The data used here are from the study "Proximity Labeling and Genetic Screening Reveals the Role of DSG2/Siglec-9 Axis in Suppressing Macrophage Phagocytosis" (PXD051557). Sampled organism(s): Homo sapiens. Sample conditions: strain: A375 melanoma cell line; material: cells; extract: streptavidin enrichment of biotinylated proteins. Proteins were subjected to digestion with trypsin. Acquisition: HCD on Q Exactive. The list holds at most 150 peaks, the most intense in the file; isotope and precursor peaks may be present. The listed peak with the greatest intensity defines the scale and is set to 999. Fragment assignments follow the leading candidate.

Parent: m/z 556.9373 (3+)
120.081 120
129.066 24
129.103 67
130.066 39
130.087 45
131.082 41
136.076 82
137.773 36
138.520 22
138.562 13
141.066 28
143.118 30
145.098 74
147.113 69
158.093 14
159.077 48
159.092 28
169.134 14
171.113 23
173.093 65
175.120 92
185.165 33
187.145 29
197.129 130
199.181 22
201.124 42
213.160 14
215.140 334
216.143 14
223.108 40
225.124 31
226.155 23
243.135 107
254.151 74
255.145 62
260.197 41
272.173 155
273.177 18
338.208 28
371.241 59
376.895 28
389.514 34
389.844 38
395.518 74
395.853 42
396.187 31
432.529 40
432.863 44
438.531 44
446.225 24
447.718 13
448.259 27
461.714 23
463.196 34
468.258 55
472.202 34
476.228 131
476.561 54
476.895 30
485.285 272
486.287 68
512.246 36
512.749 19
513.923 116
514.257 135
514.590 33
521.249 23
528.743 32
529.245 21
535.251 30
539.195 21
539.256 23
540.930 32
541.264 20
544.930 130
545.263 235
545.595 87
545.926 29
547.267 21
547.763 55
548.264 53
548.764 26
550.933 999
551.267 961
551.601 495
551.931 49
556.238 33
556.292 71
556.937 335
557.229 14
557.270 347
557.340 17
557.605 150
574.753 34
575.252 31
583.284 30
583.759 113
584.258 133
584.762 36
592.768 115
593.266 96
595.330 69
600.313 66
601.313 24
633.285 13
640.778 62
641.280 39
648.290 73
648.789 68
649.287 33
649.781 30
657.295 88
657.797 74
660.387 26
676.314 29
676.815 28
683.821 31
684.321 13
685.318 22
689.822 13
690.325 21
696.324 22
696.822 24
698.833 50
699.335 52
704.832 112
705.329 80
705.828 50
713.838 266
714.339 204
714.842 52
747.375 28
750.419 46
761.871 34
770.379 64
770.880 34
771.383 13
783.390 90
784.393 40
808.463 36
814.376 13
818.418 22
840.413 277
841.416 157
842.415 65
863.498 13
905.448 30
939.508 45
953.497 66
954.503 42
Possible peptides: no peptide assigned
Observed mass: 1667.790 Da